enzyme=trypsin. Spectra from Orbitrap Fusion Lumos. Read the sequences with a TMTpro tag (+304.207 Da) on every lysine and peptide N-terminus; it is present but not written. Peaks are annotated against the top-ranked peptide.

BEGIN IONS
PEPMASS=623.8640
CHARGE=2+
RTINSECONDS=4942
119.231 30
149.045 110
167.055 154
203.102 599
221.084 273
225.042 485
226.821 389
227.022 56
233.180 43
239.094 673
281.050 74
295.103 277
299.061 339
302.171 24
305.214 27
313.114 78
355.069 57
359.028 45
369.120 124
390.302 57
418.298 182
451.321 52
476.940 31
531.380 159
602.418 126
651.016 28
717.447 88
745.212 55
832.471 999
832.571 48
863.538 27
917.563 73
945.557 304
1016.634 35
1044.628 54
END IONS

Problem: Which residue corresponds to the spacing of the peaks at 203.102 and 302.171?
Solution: The residue matching the gap of 99.069 is valine (V), residue mass 99.068.

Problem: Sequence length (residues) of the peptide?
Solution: 9 residues.

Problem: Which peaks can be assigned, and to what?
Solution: 203.10 -> y2, 302.17 -> y3, 305.21 -> intact tag, 390.30 -> a1, 418.30 -> b1, 531.38 -> b2, 602.42 -> b3, 717.45 -> b4, 832.47 -> b5, 917.56 -> a6, 945.56 -> b6, 1016.63 -> a7, 1044.63 -> b7

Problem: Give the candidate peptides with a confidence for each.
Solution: LLADDIVPS [0.99]

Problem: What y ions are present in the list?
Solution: y2 and y3.